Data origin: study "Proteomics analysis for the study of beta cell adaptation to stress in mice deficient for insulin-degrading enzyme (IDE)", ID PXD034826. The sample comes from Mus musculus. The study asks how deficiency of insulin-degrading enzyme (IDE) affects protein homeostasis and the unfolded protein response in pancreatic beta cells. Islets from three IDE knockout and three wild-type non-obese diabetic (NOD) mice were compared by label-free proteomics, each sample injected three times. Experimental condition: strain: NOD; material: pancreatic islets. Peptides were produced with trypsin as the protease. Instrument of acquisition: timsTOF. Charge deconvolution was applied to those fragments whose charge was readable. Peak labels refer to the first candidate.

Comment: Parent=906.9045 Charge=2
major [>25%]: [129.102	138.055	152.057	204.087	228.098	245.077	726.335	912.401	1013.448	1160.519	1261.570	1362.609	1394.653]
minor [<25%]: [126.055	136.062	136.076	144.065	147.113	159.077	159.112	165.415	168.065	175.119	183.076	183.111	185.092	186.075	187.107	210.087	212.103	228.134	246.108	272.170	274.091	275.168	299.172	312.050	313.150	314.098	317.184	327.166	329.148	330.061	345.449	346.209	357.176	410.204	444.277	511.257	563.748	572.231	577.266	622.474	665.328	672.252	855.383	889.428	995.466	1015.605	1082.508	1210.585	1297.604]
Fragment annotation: {"147.11": "y1 +K", "275.17": "y2 +Q", "346.21": "y3 +A", "995.47": "y9", "1082.51": "y10 +S", "1210.59": "y11 +Q", "1297.60": "y12 +S", "1394.65": "y13 +P", "245.08": "b2 +DE", "129.10": "y1-H2O", "314.10": "b3-H2O"}
Ranked matches:
  DESSPSQSGDTQTFAQK 90%
Molecular formula: C73H113N21O33
Matched intensity: 17%
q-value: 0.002
Protein match: Golgin subfamily A member 4 (Golga4, Q91VW5)
Species: Mus musculus
Neutral mass: 1811.794 Da